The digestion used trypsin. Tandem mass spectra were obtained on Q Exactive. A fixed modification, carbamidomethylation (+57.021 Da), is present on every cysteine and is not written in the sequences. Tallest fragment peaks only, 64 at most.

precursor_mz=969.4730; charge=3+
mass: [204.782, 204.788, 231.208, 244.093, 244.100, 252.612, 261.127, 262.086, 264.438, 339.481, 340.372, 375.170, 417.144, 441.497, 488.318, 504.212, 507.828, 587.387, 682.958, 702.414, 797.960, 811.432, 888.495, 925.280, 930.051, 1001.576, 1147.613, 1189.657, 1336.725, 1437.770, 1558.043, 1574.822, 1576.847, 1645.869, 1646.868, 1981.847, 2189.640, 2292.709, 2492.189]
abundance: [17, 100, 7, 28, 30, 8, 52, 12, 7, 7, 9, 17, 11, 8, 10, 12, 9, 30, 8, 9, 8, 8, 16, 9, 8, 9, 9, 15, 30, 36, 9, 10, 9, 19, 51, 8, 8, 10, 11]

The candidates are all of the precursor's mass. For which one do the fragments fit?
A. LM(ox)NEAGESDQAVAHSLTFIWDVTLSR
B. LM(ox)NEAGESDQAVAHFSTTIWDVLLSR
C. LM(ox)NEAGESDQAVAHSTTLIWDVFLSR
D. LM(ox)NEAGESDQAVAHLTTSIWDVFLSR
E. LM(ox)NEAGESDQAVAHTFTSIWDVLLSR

E. Matches among the b and y ions: 6 for A, 11 for B, 6 for C, 6 for D and 13 for E.

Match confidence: 0.99
Annotation: b2 261.13, b3 375.17, y4 488.32, b4 504.21, y5 587.39, y6 702.41, y7 888.50, y8 1001.58, y10 1189.66, y11 1336.73, y12 1437.77, y13 1574.82, y14 1645.87